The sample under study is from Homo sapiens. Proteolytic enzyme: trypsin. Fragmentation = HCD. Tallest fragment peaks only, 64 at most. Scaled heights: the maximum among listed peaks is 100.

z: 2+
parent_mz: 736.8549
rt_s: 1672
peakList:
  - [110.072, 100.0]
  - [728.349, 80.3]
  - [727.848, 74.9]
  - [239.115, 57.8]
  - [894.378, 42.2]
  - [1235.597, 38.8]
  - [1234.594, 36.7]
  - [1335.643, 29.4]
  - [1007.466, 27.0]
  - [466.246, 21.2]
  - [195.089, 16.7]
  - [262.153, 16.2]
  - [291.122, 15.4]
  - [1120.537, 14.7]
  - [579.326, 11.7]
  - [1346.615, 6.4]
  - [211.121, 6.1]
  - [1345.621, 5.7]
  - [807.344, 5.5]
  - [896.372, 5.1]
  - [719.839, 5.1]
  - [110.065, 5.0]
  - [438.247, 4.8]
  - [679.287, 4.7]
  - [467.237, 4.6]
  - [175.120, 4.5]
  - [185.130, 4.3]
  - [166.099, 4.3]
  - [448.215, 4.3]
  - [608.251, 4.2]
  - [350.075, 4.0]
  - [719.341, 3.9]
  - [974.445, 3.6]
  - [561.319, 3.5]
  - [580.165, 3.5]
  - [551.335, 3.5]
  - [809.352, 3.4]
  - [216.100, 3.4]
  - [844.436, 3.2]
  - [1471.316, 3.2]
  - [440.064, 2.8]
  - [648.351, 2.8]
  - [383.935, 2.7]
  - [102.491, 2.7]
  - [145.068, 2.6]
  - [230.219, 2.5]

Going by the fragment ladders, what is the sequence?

In neutral form, the 2+ precursor at m/z 736.8549 has a mass of 1471.695 Da.

Reading from the C-terminal end, the y series starts at water plus a proton (19.018):
y1 175.120: +156.102 = R
y2 262.153: +87.033 = S
y? 448.215: +186.062 = possibly W, or A + D, or E + G (order not shown)
y? 608.251: +160.036 = C(+57.02)
y? 679.287: +71.036 = A
y? 807.344: +128.057 = Q
y? 894.378: +87.034 = S
y? 1007.466: +113.088 = L/I
y? 1120.537: +113.071 = L/I
y? 1234.594: +114.057 = N
y? 1335.643: +101.049 = T
From the final y ion to the full peptide (MH+): 137.06 = H

b ions in order from the N-terminus, measured from a proton (1.007):
b2 239.115: +238.108 = possibly H + T (order not shown)
b4 466.246: +227.131 = possibly A + R, or L/I + N, or Q + V (order not shown)
b5 579.326: +113.080 = L/I

Sequence with mass gaps: HTNLLSQAC(+57.02){186.062}SR. Any L could be I.

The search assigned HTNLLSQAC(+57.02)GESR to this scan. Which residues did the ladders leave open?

186.062 Da is GE, whose residues add up to 186.064.
Peptide mass: 1471.684 Da (calculated).

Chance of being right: 99%
Identified fragments:
m/z 110.072: imm. H
m/z 728.349: precursor-NH3++
m/z 727.848: precursor-H2O++
m/z 239.115: b2
m/z 894.378: y8
m/z 1235.597: y11 isotope
m/z 1234.594: y11
m/z 1335.643: y12
m/z 1007.466: y9
m/z 466.246: b4
m/z 262.153: y2
m/z 1120.537: y10
m/z 579.326: b5
m/z 211.121: a2
m/z 807.344: y7
m/z 438.247: a4
m/z 679.287: y6
m/z 175.120: y1
m/z 448.215: y4
m/z 608.251: y5
m/z 561.319: b5-H2O
m/z 551.335: a5
m/z 216.100: internal-TN
m/z 648.351: b6-H2O